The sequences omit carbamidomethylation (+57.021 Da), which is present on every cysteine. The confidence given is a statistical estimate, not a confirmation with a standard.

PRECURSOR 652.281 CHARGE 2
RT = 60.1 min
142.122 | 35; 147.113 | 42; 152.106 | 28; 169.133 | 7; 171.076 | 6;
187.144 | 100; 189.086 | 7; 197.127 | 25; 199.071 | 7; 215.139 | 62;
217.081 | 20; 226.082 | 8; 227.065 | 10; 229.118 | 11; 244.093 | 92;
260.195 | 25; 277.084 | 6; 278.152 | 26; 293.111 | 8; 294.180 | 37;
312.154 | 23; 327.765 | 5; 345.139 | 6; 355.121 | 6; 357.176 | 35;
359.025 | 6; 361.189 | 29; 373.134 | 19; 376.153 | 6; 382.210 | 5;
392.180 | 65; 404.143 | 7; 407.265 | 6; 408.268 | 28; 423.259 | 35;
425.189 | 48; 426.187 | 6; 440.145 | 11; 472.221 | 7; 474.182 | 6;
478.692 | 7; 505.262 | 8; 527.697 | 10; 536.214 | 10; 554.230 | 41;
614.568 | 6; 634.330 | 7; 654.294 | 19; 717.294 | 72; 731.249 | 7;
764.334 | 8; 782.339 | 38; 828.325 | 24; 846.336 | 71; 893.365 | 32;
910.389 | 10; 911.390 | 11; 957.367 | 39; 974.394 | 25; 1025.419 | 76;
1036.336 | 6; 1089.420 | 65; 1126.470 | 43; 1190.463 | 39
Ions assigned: [(147.113, "y1 +K"), (278.152, "y2 +M"), (425.189, "y3 +M(ox)"), (554.230, "y4 +E"), (717.294, "y5 +Y"), (846.336, "y6 +E"), (974.394, "y7 +Q"), (1089.420, "y8 +D"), (1190.463, "y9 +T"), (215.139, "b2 +LT"), (361.189, "y3-CH4SO"), (782.339, "y6-CH4SO"), (828.325, "y6-H2O"), (957.367, "y7-NH3"), (478.692, "y7-H2O^2"), (1025.419, "y8-CH4SO"), (1126.470, "y9-CH4SO"), (197.127, "b2-H2O"), (312.154, "b3-H2O"), (187.144, "a2"), (189.086, "int. TD-CO"), (199.071, "int. TD-H2O"), (217.081, "int. TD"), (244.093, "int. DQ"), (277.084, "int. EM(ox)"), (293.111, "int. EY"), (345.139, "int. TDQ"), (355.121, "int. DQE-H2O"), (373.134, "int. DQE"), (440.145, "int. YEM(ox)"), (474.182, "int. TDQE")]
Peptide call: LTDQEYEM(ox)MK (confidence 0.90); LTDQEYEMM(ox)K (confidence 0.05)
Too few site-determining ions to place the modification firmly.
Modified residues: oxidation on M8 | Monoisotopic mass: 1302.5472 Da | Share of listed intensity explained: 68% | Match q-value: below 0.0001 | Protein match: Putative integral membrane protein containing HD domain (Bd2421, Q6MKH2) | Protein positions: 83-92 | Precursor neutral mass: 1302.547 Da | Order not shown by the fragments: none

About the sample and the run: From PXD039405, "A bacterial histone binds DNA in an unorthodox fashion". Sample details: organism: Bdellovibrio bacteriovorus; material: cells; extract: whole cell extract; method: Q Exactive, HCD, 120 min gradient. The digest was prepared with trypsin. Frag. method: HCD.